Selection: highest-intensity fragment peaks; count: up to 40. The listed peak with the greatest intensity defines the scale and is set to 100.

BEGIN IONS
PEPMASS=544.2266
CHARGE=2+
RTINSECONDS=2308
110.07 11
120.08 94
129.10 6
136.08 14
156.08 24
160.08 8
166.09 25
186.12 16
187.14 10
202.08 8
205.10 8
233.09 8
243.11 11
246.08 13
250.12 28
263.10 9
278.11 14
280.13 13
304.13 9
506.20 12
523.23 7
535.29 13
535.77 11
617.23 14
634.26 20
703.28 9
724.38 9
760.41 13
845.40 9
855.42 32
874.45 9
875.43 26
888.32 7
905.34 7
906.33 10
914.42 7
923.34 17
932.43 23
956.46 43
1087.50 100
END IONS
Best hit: NYNNQSSNF, 0.99
Molecular formula: C45H62N14O18
Monoisotopic mass: 1086.4367 Da
Explained intensity: 36%
Bonds covered: 5 of 8
Peak annotations: [(120.08, "imm F"), (136.08, "imm Y"), (166.09, "y1"), (250.12, "a2"), (263.10, "y2-NH3"), (278.11, "b2"), (280.13, "y2"), (506.20, "b4"), (617.23, "b5-NH3"), (634.26, "b5"), (703.28, "b6-H2O"), (905.34, "b8-NH3")]

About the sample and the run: The sample was obtained from Homo sapiens. The sample: material: primary tumor tissue (sigmoid colon); clinical group: colon adenocarcinoma; extract: HLA class I peptides (W6/32 immunoprecipitation). Note that the peptides were measured with no protease digestion. Which instrument? Orbitrap Ascend.